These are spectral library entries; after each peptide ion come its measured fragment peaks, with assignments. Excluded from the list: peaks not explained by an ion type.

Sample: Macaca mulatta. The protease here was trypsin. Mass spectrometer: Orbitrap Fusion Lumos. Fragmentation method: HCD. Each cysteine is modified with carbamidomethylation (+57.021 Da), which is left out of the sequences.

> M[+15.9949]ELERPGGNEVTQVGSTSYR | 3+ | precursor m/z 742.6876
175.119	55	y1
201.123	50	int VT
230.114	117	int TQ
249.090	90	a2
259.075	60	b2-H2O
277.086	129	b2
329.184	40	int VTQ
390.170	128	b3
425.213	33	y3
440.221	46	y8-H2O^2+
500.734	63	b9^2+
526.263	63	y4
565.253	345	b10^2+
613.297	102	y5
614.787	116	b11^2+
665.312	56	b12^2+
670.318	999	y6
675.315	120	b5
729.341	38	b13^2+
752.364	33	y7-NH3
769.387	494	y7
854.425	59	y16^2+
880.420	82	y8-NH3
897.445	265	y8
918.949	96	y17^2+
975.487	156	y18^2+
981.464	42	y9-NH3
998.492	516	y9
1065.500	76	b10-CH4SO
1097.562	54	y10
1129.497	276	b10
1164.566	75	b11-CH4SO
1200.574	36	a11
1228.559	111	b11
1311.600	39	b12-H2O
1329.608	72	b12
Confidence: almost certain, 99%